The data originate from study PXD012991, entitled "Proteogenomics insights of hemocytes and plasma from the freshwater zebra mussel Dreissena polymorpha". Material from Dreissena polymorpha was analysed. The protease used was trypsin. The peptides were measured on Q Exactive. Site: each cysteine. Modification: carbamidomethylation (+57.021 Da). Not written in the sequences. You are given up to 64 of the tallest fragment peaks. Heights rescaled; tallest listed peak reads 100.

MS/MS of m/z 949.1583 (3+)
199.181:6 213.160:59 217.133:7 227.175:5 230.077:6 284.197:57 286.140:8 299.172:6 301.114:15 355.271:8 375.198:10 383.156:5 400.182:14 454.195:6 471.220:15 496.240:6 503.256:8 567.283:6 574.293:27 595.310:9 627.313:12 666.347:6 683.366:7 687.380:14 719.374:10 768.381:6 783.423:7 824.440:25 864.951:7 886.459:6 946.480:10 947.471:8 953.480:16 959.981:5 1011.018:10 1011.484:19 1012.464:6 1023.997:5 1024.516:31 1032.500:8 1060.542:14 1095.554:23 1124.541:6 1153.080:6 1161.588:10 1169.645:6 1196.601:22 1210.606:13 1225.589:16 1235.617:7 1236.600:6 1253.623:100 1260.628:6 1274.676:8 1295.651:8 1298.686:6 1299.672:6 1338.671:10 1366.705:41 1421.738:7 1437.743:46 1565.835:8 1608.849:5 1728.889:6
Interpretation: no reliable match
Precursor neutral mass: 2844.453 Da